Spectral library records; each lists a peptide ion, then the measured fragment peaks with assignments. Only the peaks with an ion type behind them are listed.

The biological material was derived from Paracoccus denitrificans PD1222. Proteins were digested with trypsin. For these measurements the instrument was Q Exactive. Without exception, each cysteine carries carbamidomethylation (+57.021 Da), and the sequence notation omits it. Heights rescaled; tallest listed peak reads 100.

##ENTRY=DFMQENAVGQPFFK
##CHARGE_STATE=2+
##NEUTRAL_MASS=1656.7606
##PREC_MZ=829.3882
120.081 | 13 "F immonium"
129.103 | 7 "y1-18"
130.087 | 6 "y1-17"
147.113 | 12 "y1"
186.088 | 5 "int(NA)"
217.134 | 7 "int(PF-28)"
230.114 | 3 "int(QE-28)"
235.108 | 52 "a2"
240.098 | 2 "int(QE-18)"
245.129 | 15 "int(PF)"
258.109 | 11 "int(QE)"
260.107 | 24 "int(MQ)"
263.103 | 55 "b2"
276.172 | 4 "y2-18"
285.156 | 3 "int(NAV)"
294.182 | 28 "y2"
315.130 | 4 "int(ENA)"
376.132 | 2 "b3-18"
389.148 | 5 "int(MQE)"
392.197 | 10 "int(PFF)"
394.144 | 12 "b3"
407.175 | 2 "int(FMQ)"
441.251 | 6 "y3"
443.190 | 3 "int(QENA)"
520.295 | 3 "y4-18"
522.204 | 4 "b4"
538.303 | 100 "y4"
623.816 | 4 "y11-18^2"
649.337 | 6 "y5-17"
651.247 | 5 "b5"
706.360 | 2 "y6-17"
723.383 | 45 "y6"
748.257 | 2 "b6-17"
819.300 | 4 "b7-17"
822.452 | 24 "y7"
836.326 | 9 "b7"
893.489 | 13 "y8"
990.513 | 3 "y9-17"
1007.533 | 20 "y9"
1119.559 | 4 "y10-17"
1136.576 | 19 "y10"
1247.606 | 7 "y11-17"
1264.634 | 7 "y11"
1395.681 | 2 "y12"
//
Reliability: confident

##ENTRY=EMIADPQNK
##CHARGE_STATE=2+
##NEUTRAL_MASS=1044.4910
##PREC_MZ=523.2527
84.045 | 5 "E-18 immonium"
84.082 | 7 "K-17 immonium"
86.097 | 100 "L/I immonium"
88.040 | 3 "D immonium"
101.072 | 3 "Q immonium"
102.056 | 6 "a1"
104.054 | 4 "M immonium"
129.103 | 8 "y1-18"
130.087 | 2 "y1-17"
147.113 | 4 "y1"
157.133 | 5 "int(IA-28)"
185.128 | 4 "int(IA)"
187.071 | 1 "int(AD)"
226.119 | 12 "int(PQ)"
233.096 | 31 "a2"
243.081 | 7 "b2-18"
243.145 | 1 "y2-18"
244.130 | 1 "y2-17"
261.091 | 22 "b2"
261.156 | 17 "y2"
300.155 | 6 "int(IAD)"
340.162 | 5 "int(PQN)"
341.146 | 4 "int(DPQ)"
356.164 | 13 "b3-18"
372.188 | 3 "y3-17"
427.202 | 1 "b4-18"
468.256 | 2 "y4-18"
469.240 | 6 "y4-17"
486.268 | 70 "y4"
601.296 | 10 "y5"
672.333 | 20 "y6"
785.416 | 12 "y7"
//
Reliability: confident

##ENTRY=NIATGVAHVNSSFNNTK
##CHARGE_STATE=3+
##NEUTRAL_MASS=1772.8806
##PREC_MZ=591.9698
129.103 | 36 "y1-18"
130.087 | 18 "y1-17"
141.066 | 3 "int(TG-18)"
147.113 | 35 "y1"
159.077 | 5 "int(TG)"
173.093 | 4 "y3-17^2"
185.129 | 3 "int(IA)"
200.140 | 100 "a2"
209.104 | 4 "int(AH)"
228.135 | 21 "b2"
230.115 | 3 "y4-17^2"
258.145 | 11 "int(TGV)"
299.174 | 4 "b3"
329.184 | 4 "int(ATGV)"
609.795 | 3 "y11^2"
710.345 | 3 "y6"
738.373 | 4 "y14^2"
773.882 | 15 "y15^2"
797.379 | 3 "y7"
911.425 | 15 "y8"
1010.498 | 8 "y9"
1147.557 | 10 "y10"
1218.598 | 5 "y11"
//
Reliability: confident

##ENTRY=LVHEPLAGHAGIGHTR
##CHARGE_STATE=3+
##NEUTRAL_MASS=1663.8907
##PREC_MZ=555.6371
175.120 | 20 "y1"
183.149 | 18 "int(PL-28)"
185.165 | 50 "a2"
211.144 | 11 "int(PL)"
213.160 | 9 "b2"
237.135 | 17 "int(VH)"
239.114 | 37 "int(HT)"
249.099 | 30 "int(HE-18)"
267.109 | 100 "int(HE)"
332.208 | 11 "b3-18"
350.219 | 50 "b3"
366.179 | 11 "int(VHE)"
424.729 | 17 "y8^2"
453.236 | 12 "y9^2"
470.248 | 32 "y4"
476.262 | 17 "int(PLAGH)"
477.759 | 11 "b9^2"
479.261 | 27 "b4"
484.921 | 38 "y14^3"
488.757 | 21 "y10^2"
545.297 | 10 "y11^2"
583.333 | 10 "y5"
585.320 | 10 "y12-17^2"
593.826 | 94 "y12^2"
640.352 | 88 "y6"
649.341 | 29 "y13-18^2"
658.344 | 12 "y13^2"
711.390 | 88 "y7"
726.871 | 14 "y14^2"
817.454 | 15 "b8"
848.452 | 11 "y8"
905.470 | 20 "y9"
976.507 | 23 "y10"
1186.645 | 30 "y12"
//
Reliability: confident

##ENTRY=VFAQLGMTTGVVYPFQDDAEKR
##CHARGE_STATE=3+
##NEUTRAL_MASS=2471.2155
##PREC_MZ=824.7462
175.119 | 8 "y1"
200.103 | 17 "int(AQ)"
214.156 | 4 "int(QL-28)"
219.113 | 4 "int(FA)"
219.150 | 62 "a2"
230.150 | 4 "int(EK-28)"
242.151 | 4 "int(QL)"
247.144 | 48 "b2"
256.167 | 4 "int(GVV)"
258.146 | 5 "int(EK)"
303.214 | 13 "y2"
313.188 | 6 "int(AQL)"
318.182 | 13 "b3"
347.172 | 16 "int(FAQ)"
359.193 | 4 "int(TTGV)"
446.241 | 9 "b4"
460.255 | 7 "int(FAQL)"
503.296 | 11 "y4"
531.328 | 4 "a5"
553.268 | 26 "y9^2"
559.325 | 6 "b5"
618.323 | 13 "y5"
634.800 | 13 "y10^2"
733.353 | 10 "y6"
762.378 | 4 "y13^2"
861.405 | 9 "y7"
863.425 | 6 "y15^2"
957.456 | 12 "y17^2"
988.503 | 4 "b10-18"
1006.502 | 4 "b10"
1008.475 | 9 "y8"
1014.005 | 7 "y18^2"
1014.505 | 10 "y18^2 isotope"
1105.530 | 100 "y9"
1113.558 | 7 "y20^2"
1268.593 | 47 "y10"
1367.662 | 33 "y11"
1466.737 | 4 "y12"
1523.750 | 10 "y13"
1624.796 | 5 "y14"
//
Reliability: confident

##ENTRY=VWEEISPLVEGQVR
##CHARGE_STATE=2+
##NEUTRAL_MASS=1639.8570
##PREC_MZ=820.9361
159.092 | 13 "W immonium"
175.119 | 10 "y1"
241.082 | 5 "int(EE-18)"
243.135 | 2 "int(EI)"
258.161 | 30 "a2"
259.093 | 14 "int(EE)"
286.156 | 51 "b2"
288.132 | 2 "int(WE-28)"
316.131 | 15 "int(WE)"
372.177 | 7 "int(EEI)"
415.199 | 27 "b3"
445.173 | 19 "int(WEE)"
449.266 | 2 "y8^2"
459.268 | 18 "y4"
516.247 | 5 "a4"
544.241 | 25 "b4"
558.261 | 2 "int(WEEI)"
588.312 | 13 "y5"
629.331 | 2 "a5"
657.327 | 3 "b5"
687.382 | 9 "y6"
744.359 | 3 "b6"
897.516 | 82 "y8"
984.548 | 100 "y9"
1097.632 | 33 "y10"
1226.677 | 22 "y11"
1337.712 | 3 "y12-18"
1355.720 | 40 "y12"
//
Reliability: confident